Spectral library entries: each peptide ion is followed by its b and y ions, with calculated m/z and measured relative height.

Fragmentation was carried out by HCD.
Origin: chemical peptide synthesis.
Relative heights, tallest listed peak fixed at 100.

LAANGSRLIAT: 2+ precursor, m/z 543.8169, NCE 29
120.066 38 y1
185.128 100 b2
191.103 39 y2
256.166 26 b3
304.187 2 y3
335.685 10 b7++
370.208 8 b4
392.227 27 b8++
448.769 11 b9++
451.756 4 y9++
484.288 7 b10++
573.372 3 y5
660.404 10 y6
670.363 12 b7
717.425 41 y7
783.447 47 b8
831.468 53 y8
896.531 37 b9
902.505 95 y9
967.568 13 b10
973.543 30 y10

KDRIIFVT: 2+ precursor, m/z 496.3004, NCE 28
120.066 26 y1
219.134 12 y2
244.129 2 b2
313.703 3 b5++
387.237 35 b6++
400.230 2 b3
436.771 100 b7++
513.314 3 b4
626.398 20 b5
748.472 3 y6
773.467 37 b6
863.499 5 y7
872.535 23 b7

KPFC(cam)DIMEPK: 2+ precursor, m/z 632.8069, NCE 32
147.113 19 y1
226.155 27 b2
244.166 100 y2
373.223 4 b3
504.249 5 y4
568.759 25 y9++
617.333 6 y5
648.281 7 b5
732.360 4 y6
761.365 9 b6
892.390 19 y7
1021.448 35 b8
1039.459 17 y8
1118.501 2 b9
1136.511 25 y9

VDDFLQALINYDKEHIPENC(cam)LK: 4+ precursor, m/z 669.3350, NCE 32
147.113 5 y1
215.103 20 b2
260.197 2 y2
330.130 21 b3
380.687 12 y6++
420.228 3 y3
437.229 1 y7++
477.198 4 b4
505.758 2 y8++
534.270 8 y4
553.931 1 y13+++
590.282 4 b5
634.327 4 y10++
653.000 2 y16+++
691.840 4 y11++
718.341 3 b6
733.381 3 y18+++
760.366 100 y6
773.372 8 y12++
789.378 5 b7
820.746 2 y20+++
830.393 25 y13++
859.088 3 y21+++
873.450 10 y7
886.935 24 y14++
901.441 5 b15++
943.477 18 y15++
978.996 30 y16++
1010.509 7 y8
1043.025 11 y17++
1099.567 7 y18++
1139.551 3 y9
1267.646 3 y10
1382.673 3 y11
1545.737 1 y12

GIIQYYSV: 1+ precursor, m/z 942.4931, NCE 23
284.197 14 b3
412.255 25 b4
531.245 9 y4
575.319 75 b5
659.304 27 y5
738.382 100 b6
772.388 15 y6
825.414 39 b7

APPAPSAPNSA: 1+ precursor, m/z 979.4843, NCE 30
169.097 15 b2
266.150 27 b3
337.187 20 b4
388.183 52 y4
521.272 22 b6
592.309 88 b7
643.305 100 y7
811.394 19 y9
908.447 51 y10

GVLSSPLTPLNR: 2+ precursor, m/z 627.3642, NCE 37
157.097 29 b2
175.119 12 y1
270.181 14 b3
289.162 3 y2
357.213 4 b4
402.246 1 y3
405.745 8 y7++
444.245 1 b5
449.261 1 y8++
499.299 51 y4
600.346 30 y5
713.430 14 y6
810.483 100 y7
897.515 30 y8
984.547 44 y9
1097.631 7 y10

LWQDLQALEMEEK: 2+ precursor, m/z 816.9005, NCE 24
147.113 7 y1
276.155 12 y2
300.171 100 b2
405.198 12 y3
428.229 24 b3
536.238 31 y4
543.256 28 b4
656.340 20 b5
665.281 41 y5
667.319 43 y11++
760.359 38 y12++
778.365 36 y6
784.399 15 b6
849.402 70 y7
855.436 13 b7
968.520 10 b8
977.461 63 y8
1090.545 32 y9
1097.563 8 b9
1205.572 78 y10
1228.603 3 b10
1333.630 95 y11
1357.646 3 b11

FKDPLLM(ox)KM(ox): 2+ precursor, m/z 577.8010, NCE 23
166.053 21 y1
276.171 51 b2
294.148 9 y2
382.706 3 y6++
391.198 88 b3
440.219 2 y7++
441.184 15 y3
495.278 6 b8++
504.267 16 y8++
554.268 12 y4
601.334 6 b5
667.352 2 y5
714.419 11 b6
764.404 100 y6
861.454 10 b7
879.431 62 y7
989.549 13 b8

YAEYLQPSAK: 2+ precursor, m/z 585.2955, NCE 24
147.113 3 y1
218.150 2 y2
235.108 84 b2
305.182 2 y3
364.150 45 b3
402.235 72 y4
403.724 2 y7++
468.245 6 y8++
503.764 2 y9++
527.214 12 b4
530.293 26 y5
640.298 8 b5
643.377 47 y6
768.356 9 b6
806.441 65 y7
935.483 100 y8
1006.520 31 y9